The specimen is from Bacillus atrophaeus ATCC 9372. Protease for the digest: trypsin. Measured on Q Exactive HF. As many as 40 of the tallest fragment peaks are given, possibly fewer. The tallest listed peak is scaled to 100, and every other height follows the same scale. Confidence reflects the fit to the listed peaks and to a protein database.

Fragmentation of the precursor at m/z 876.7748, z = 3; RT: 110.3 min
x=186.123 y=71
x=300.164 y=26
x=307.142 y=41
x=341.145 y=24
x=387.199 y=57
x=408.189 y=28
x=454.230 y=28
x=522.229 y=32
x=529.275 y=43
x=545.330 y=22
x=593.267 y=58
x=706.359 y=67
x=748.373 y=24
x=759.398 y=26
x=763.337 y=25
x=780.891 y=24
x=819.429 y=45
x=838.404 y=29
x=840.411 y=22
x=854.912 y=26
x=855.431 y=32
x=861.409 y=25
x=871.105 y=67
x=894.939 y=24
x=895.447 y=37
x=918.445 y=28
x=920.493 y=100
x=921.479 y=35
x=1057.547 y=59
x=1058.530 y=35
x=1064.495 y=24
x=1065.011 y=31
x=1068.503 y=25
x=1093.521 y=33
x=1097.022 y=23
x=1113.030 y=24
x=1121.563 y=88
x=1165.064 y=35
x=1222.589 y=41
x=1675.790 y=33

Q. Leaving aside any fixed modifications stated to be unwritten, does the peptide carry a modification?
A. Yes, carbamidomethylation on C22.

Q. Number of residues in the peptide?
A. 23 residues.

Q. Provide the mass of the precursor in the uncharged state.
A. With 1.00728 as the proton mass, (m/z − 1.00728) × 3 = 2627.303 Da.

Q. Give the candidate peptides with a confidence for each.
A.
#1 GKNSPENLIDQDFLHTILANTC(cam)K: almost certain

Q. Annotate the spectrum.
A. {"b2": 186.123, "b3": 300.164, "y2": 307.142, "PEN internal": 341.145, "b4": 387.199, "y3": 408.189, "PENL internal": 454.230, "y4": 522.229, "y9++": 529.275, "y5": 593.267, "y6": 706.359, "y13++": 780.891, "y7": 819.429, "y14++": 838.404, "b8": 840.411, "b15++": 854.912, "precursor-NH3+++": 871.105, "y15++": 894.939, "y15++ isotope": 895.447, "y8": 920.493, "y9": 1057.547, "y18-NH3++": 1064.495, "y19-NH3++": 1113.030, "y19++": 1121.563, "y20++": 1165.064, "y14": 1675.790}

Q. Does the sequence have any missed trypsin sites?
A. 1 in total, after K2.